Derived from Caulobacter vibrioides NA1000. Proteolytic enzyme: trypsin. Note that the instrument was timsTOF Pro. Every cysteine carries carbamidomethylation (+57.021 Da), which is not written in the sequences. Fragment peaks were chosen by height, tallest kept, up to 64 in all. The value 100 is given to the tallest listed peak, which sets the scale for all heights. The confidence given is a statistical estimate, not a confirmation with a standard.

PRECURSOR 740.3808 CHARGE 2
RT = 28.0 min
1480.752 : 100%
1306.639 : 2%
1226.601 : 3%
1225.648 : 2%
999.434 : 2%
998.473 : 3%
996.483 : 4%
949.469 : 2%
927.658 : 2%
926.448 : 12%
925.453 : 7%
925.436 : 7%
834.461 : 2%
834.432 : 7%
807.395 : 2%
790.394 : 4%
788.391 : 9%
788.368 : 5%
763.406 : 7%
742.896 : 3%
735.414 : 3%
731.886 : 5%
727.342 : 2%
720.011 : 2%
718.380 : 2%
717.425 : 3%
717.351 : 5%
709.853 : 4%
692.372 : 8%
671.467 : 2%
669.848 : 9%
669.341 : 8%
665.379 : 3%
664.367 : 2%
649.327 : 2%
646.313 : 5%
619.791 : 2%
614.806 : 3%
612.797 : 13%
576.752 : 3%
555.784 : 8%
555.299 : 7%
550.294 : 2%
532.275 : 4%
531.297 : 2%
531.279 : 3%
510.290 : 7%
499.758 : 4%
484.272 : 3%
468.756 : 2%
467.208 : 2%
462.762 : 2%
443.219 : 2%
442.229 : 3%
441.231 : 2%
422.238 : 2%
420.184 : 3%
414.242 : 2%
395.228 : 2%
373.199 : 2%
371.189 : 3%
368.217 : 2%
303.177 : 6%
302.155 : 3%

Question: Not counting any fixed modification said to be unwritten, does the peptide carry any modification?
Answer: None.

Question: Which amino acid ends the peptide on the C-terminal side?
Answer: The residue is arginine (R).

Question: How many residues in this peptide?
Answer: The peptide is 15 residues long.

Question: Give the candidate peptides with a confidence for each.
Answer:
  AALDLAHAADVEGAR [0.99]

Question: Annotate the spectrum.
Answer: 303.177: y3 | 371.189: b4 | 373.199: b8-H2O(2+) | 484.272: b5 | 531.297: y5 | 612.797: y12(2+) | 646.313: y6 | 669.341: y13(2+) | 669.848: y13(2+) isotope | 692.372: b7 | 717.351: y7 | 735.414: a8 | 763.406: b8 | 788.391: y8 | 834.461: b9 | 925.453: y9 | 949.469: b10 | 996.483: y10

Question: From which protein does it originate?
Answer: Glucose-6-phosphate isomerase (pgi, B8GY92), residues 60 to 74.